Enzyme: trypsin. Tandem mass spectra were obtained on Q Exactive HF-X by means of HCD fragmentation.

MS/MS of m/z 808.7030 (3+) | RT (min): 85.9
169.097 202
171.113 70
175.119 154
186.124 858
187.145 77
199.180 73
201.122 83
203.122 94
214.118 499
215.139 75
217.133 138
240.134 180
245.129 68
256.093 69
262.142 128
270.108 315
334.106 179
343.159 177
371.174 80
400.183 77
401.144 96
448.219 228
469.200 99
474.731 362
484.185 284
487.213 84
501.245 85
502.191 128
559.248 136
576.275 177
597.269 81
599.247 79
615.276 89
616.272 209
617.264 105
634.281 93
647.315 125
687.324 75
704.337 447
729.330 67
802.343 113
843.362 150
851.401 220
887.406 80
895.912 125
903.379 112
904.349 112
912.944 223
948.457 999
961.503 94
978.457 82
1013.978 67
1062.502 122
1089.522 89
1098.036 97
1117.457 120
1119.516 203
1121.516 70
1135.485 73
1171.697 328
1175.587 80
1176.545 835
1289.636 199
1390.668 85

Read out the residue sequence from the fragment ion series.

The precursor ion (m/z 808.7030, charge 3+) has a neutral mass of 2423.087 Da.

y-ion series, C-terminus onward, starting at 19.018 (water plus a proton):
y2 262.142: +243.124 = a gap that fits D + K, or R + S (order open)
y3 448.219: +186.077 = W
y4 576.275: +128.056 = Q
y5 647.315: +71.040 = A
y6 704.337: +57.022 = G
y7 851.401: +147.064 = F
y8 948.457: +97.056 = P
y9 1062.502: +114.045 = N
y10 1119.516: +57.014 = G
y11 1176.545: +57.029 = G
y12 1289.636: +113.091 = L/I
y13 1390.668: +101.032 = T
Delta mass, final y ion to intact peptide (MH+): 1033.43 = an unresolved gap

b series, reading in from the N-terminus, initial value a proton (1.007):
b2 214.118: +213.111 = a gap that fits G + R, or N + V (order open)
b3 343.159: +129.041 = E
b4 400.183: +57.024 = G
b5 487.213: +87.030 = S
b6 634.281: +147.068 = F
b ion 903.379: +269.098 = an unresolved gap
b ion 1135.485: +232.106 = a gap that fits M + T (order open)

The complement of y 1390.668 lies 131.05 from b 903.379: M

Combined: [213.111]EGSF[269.098]MTLGGNPFGAQW[243.124]. These steps give only the mass of each gap. Each L may be isoleucine.

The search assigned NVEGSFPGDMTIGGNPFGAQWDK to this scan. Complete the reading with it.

213.111: NV, 213.111 by calculation
269.098: PGD, 269.101 by calculation
243.124: DK, 243.122 by calculation
The whole peptide comes to 2423.085 Da, against 2423.087 measured.

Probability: 99%
Marked peaks:
171.113	int IG
186.124	a2
187.145	int TI-CO
214.118	b2
215.139	int TI
217.133	int FP-CO
245.129	int FP
262.142	y2
270.108	int PGD
343.159	b3
400.183	b4
448.219	y3
469.200	b5-H2O
474.731	y8²⁺
487.213	b5
501.245	int PFGAQ
559.248	y4-NH3
576.275	y4
615.276	int PGDMTI
616.272	b6-H2O
617.264	b6-NH3
634.281	b6
647.315	y5
687.324	y13-NH3²⁺
704.337	y6
851.401	y7
887.406	y17-NH3²⁺
895.912	y17²⁺
903.379	b9
948.457	y8
1062.502	y9
1117.457	b11-H2O
1119.516	y10
1135.485	b11
1176.545	y11
1289.636	y12
1390.668	y13